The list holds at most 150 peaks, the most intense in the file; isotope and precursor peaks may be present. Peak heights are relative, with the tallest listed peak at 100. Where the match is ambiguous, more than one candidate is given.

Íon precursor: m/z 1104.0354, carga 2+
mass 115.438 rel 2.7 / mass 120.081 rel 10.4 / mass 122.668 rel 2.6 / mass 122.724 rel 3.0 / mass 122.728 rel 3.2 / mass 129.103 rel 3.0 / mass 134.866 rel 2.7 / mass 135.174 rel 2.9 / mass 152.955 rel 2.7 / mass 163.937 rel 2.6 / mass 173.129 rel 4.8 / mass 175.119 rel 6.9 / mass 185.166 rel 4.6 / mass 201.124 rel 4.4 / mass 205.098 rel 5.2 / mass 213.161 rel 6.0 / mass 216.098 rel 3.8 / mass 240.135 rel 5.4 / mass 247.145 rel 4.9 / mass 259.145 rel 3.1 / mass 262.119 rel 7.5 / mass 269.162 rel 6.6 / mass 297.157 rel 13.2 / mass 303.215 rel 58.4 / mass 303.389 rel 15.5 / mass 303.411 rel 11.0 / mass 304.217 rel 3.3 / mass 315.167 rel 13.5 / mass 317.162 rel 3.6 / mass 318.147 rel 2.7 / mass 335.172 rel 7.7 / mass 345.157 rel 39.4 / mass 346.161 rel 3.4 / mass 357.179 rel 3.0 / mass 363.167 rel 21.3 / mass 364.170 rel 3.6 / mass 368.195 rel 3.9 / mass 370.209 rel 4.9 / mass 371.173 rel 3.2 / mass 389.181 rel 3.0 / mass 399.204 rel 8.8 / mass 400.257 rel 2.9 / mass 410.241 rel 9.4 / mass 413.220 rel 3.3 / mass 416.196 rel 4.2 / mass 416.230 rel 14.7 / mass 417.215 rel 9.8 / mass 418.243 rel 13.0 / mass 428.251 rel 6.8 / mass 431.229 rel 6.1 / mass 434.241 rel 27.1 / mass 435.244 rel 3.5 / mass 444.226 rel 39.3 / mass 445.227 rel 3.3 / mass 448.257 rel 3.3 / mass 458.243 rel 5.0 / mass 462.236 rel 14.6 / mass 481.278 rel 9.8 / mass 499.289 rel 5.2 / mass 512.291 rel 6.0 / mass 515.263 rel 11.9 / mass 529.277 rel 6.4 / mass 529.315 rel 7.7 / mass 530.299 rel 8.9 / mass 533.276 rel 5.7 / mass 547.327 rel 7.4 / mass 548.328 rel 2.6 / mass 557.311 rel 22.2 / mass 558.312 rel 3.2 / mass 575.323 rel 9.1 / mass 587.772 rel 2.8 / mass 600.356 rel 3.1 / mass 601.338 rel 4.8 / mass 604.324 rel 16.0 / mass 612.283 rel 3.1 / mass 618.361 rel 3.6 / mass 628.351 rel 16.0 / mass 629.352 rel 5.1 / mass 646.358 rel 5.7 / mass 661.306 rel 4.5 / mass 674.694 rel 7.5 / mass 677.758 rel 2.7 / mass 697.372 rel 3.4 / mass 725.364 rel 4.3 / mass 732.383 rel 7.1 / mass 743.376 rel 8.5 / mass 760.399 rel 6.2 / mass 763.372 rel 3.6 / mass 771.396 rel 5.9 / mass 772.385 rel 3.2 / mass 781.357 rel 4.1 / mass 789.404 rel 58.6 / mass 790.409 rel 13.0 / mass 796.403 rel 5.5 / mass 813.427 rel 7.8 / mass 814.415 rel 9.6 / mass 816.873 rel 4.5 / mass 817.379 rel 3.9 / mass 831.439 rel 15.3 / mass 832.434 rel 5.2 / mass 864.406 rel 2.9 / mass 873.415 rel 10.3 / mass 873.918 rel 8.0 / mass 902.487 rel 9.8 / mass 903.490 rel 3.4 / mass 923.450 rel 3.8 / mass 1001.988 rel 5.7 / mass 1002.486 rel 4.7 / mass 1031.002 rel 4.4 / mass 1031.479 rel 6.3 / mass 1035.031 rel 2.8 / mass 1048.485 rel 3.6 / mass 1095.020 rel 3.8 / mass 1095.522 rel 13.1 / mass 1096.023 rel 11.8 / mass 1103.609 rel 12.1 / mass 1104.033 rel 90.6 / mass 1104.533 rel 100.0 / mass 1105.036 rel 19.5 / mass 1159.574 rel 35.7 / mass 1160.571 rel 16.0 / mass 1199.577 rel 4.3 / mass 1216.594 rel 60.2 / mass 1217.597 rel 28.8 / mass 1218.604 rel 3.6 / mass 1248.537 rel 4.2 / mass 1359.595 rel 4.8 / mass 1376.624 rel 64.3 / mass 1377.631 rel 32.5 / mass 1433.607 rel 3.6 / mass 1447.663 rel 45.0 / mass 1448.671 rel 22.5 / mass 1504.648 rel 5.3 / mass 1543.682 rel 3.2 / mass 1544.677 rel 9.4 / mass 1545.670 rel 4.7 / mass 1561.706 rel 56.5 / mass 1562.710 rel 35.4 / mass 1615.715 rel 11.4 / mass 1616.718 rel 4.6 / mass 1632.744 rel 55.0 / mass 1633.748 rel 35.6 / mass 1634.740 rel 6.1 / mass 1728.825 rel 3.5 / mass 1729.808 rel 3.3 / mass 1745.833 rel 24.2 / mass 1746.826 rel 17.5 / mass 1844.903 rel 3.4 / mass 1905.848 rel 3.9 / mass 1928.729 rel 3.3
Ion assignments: 303.215 y2, 418.243 y3, 604.324 y4, 732.383 y5, 789.404 y6, 902.487 y7, 1159.574 y9, 1216.594 y10, 1376.624 y11, 1447.663 y12, 1561.706 y13, 781.357 y13^2+, 1632.744 y14, 816.873 y14^2+, 1745.833 y15, 873.415 y15^2+, 1844.903 y16, 1001.988 y18^2+, 205.098 b2, 262.119 b3, 363.167 b4, 462.236 b5, 575.323 b6, 646.358 b7, 760.399 b8, 831.439 b9, 1048.485 b11, 129.103 y1-H2O, 771.396 y6-H2O, 1199.577 y10-NH3, 1359.595 y11-NH3, 1543.682 y13-H2O, 1544.677 y13-NH3, 1615.715 y14-NH3, 864.406 y15-H2O^2+, 345.157 b4-H2O, 444.226 b5-H2O, 557.311 b6-H2O, 628.351 b7-H2O, 743.376 b8-NH3, 813.427 b9-H2O, 814.415 b9-NH3, 335.172 a4, 434.241 a5, 547.327 a6, 618.361 a7, 1095.020 prec-H2O^2+, 1095.522 prec-NH3^2+, 1104.033 prec^2+, 173.129 internal TV-CO, 185.166 internal VL-CO, 201.124 internal TV, 213.161 internal VL, 216.098 internal GGT, 315.167 internal GGTV, 370.209 internal LANA, 120.081 immonium F, 304.217 y2 isotope, 346.161 b4-H2O isotope, 364.170 b4 isotope, 435.244 a5 isotope, 445.227 b5-H2O isotope, 548.328 a6 isotope, 558.312 b6-H2O isotope, 629.352 b7-H2O isotope, 790.409 y6 isotope, 817.379 y14^2+ isotope, 873.918 y15^2+ isotope, 903.490 y7 isotope, 1002.486 y18^2+ isotope, 1096.023 prec-NH3^2+ isotope, 1104.533 prec^2+ isotope, 1105.036 prec^2+ 2nd isotope, 1160.571 y9 isotope, 1217.597 y10 isotope, 1218.604 y10 2nd isotope, 1377.631 y11 isotope, 1448.671 y12 isotope, 1545.670 y13-NH3 isotope, 1562.710 y13 isotope, 1616.718 y14-NH3 isotope, 1633.748 y14 isotope, 1634.740 y14 2nd isotope, 1746.826 y15 isotope
Best candidate: FGGTVLANAC(cam)GPC(cam)IGQWDRK
Reliability: very strong
Chemical formula: C95H147N29O28S2; Calculated mass: 2206.0412 Da; Mass error: +6.8 ppm; Share of listed intensity explained: 80%; Backbone bonds with an ion: 16 of 19; Measured neutral mass: 2206.056 Da; Order not fixed by the main ion series: F1-G2, P12-C13, R19-K20

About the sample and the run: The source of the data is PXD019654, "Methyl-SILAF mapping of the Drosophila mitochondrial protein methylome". Sample from Drosophila melanogaster. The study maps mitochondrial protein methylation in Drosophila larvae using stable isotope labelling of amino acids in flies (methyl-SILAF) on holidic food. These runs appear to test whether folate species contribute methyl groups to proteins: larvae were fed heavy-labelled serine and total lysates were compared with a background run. The sample was digested using trypsin. Fragmentation type: HCD.